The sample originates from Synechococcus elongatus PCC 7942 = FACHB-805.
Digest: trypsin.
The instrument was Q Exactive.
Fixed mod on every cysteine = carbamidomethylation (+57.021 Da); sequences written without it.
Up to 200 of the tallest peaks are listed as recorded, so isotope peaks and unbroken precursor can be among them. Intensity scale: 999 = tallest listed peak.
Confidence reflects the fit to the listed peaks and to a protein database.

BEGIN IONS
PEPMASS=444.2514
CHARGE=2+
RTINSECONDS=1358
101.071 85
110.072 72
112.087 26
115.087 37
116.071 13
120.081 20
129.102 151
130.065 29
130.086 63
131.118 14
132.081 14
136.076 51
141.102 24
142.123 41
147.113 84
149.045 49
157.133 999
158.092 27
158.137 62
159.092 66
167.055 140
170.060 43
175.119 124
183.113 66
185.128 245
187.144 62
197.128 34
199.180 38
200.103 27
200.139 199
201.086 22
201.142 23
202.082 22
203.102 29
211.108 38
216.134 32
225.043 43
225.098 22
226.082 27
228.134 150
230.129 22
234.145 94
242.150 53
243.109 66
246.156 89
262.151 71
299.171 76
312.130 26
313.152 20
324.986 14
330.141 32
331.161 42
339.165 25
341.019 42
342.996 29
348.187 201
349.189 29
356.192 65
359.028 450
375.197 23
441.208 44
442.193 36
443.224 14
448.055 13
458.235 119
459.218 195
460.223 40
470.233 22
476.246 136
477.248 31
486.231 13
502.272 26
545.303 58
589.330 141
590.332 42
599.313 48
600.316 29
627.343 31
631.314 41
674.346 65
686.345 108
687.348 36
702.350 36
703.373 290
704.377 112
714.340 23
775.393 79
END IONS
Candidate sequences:
- ALNIQNSK | 99%
Mods: none
Precursor mass error: +1.1 ppm
Share of listed intensity explained: 62%
Bonds covered: 6 of 7
Protein: Phosphate-binding protein (Synpcc7942_2444, Q31KE5)
Location: 234-241
Taxon: Synechococcus elongatus
Observed mass: 886.488 Da
Residues whose order the peaks leave open: A1-L2
Interpreted peaks: 101.071: Q immonium | 129.102: y1-18 | 130.086: y1-17 | 147.113: y1 | 157.133: a2 | 158.137: a2 13C | 185.128: b2 | 200.139: int LN-28 | 201.142: int LN-28 13C | 202.082: int NS | 216.134: y2-18 | 228.134: int LN | 234.145: y2 | 242.150: int IQ | 243.109: int QN | 299.171: b3 | 312.130: int QNS-18 | 330.141: int QNS | 331.161: y3-17 | 348.187: y3 | 349.189: y3 13C | 356.192: int NIQ | 443.224: int IQNS | 458.235: y4-18 | 459.218: y4-17 | 460.223: y4-17 13C | 470.233: int NIQN | 476.246: y4 | 477.248: y4 13C | 589.330: y5 | 590.332: y5 13C | 686.345: y6-17 | 687.348: y6-17 13C | 703.373: y6 | 704.377: y6 13C